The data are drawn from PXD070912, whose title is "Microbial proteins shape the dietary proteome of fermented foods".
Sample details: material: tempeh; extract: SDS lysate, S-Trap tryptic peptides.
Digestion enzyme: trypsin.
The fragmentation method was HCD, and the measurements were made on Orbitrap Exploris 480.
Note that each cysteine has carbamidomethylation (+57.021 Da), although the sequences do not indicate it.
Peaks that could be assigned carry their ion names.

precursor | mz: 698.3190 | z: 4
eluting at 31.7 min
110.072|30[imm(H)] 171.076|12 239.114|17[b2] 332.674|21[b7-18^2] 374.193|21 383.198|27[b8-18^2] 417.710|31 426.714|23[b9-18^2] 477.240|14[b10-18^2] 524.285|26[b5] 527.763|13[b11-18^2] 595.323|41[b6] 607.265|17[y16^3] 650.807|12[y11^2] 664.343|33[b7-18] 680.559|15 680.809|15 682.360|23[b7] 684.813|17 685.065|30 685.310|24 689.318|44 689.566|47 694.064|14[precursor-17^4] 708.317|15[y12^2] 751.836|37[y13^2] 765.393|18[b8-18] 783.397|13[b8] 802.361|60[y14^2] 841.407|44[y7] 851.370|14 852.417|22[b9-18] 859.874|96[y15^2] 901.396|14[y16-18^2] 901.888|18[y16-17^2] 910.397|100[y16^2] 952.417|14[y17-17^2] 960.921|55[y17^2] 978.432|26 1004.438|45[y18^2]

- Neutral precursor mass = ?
  Taking the proton mass 1.00728 off the m/z and then multiplying by 4 gives 2789.247 Da.

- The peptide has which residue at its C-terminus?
  Lysine, i.e. K.

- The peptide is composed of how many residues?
  26 residues long.

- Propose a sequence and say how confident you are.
  1. HTTIAASTSTTDTSDANHHPTTEHEK | near certain, 99%

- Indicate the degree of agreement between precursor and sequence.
  With a calculated m/z of 698.3195, the error comes to -0.7 ppm.

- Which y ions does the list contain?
  y7, y11, y12, y13, y14, y15, y16, y17 and y18.

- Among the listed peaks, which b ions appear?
  b2, b5, b6, b7 and b8.

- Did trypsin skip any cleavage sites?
  No missed cleavages.